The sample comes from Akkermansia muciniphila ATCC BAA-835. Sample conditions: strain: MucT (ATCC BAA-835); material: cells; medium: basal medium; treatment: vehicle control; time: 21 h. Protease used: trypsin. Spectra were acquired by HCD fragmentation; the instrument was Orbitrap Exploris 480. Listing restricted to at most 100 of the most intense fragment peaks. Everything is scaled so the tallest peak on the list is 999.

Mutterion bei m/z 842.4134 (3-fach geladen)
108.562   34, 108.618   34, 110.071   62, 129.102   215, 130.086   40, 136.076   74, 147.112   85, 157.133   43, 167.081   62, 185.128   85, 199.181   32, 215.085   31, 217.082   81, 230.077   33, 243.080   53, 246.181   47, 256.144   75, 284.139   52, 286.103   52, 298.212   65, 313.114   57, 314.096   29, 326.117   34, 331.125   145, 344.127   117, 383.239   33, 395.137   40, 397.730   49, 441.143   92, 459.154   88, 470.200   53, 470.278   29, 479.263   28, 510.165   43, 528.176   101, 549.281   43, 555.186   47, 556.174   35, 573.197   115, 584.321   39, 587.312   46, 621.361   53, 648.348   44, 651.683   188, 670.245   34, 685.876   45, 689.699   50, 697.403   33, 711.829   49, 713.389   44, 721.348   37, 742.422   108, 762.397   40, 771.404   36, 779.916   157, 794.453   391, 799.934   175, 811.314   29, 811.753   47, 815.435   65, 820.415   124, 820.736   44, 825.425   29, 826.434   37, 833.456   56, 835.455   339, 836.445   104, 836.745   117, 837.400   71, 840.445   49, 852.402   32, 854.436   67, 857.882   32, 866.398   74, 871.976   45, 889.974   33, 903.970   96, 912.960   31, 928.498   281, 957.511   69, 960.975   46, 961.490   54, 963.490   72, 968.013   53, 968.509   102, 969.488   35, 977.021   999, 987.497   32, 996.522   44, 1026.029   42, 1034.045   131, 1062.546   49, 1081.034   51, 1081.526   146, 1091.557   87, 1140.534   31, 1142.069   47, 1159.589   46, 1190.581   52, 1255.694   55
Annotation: 147.112: y1, 246.181: y2, 383.239: y3, 470.278: y4, 584.321: y5, 697.403: y6, 794.453: y7, 397.730: y7++, 957.511: y8, 479.263: y8++, 621.361: y10++, 685.876: y11++, 742.422: y12++, 799.934: y13++, 835.455: y14++, 928.498: y15++, 977.021: y16++, 1034.045: y17++, 1091.557: y18++, 1142.069: y19++, 243.080: b2, 344.127: b3, 459.154: b4, 573.197: b5, 670.245: b6, 866.398: b14++, 1140.534: b19++, 129.102: y1-H2O, 130.086: y1-NH3, 968.013: y16-H2O++, 968.509: y16-NH3++, 326.117: b3-H2O, 441.143: b4-H2O, 555.186: b5-H2O, 556.174: b5-NH3, 857.882: b14-NH3++, 215.085: a2, 836.745: prec-NH3+++, 217.082: int. TD, 230.077: int. DN, 256.144: int. PW-CO, 284.139: int. PW, 313.114: int. TDN-H2O, 331.125: int. TDN, 470.200: int. PWAD, 549.281: int. PINSH, 648.348: int. PINSHV, 110.071: H immonium, 136.076: Y immonium
Top hit: (-17.03)-QMTDNPWADIERKYPINSHVK, 99%
Modified residues: cyclisation to pyroglutamate on the N-terminus; Elemental formula: C112H169N31O34S; Precursor error: +0.6 ppm; Intensity explained: 63%; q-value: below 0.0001; Protein match: 30S ribosomal protein S1 (Amuc_0247, B2UME1); Neutral mass: 2524.218 Da; Residues the ladder does not order: Q1-M2, R12-K13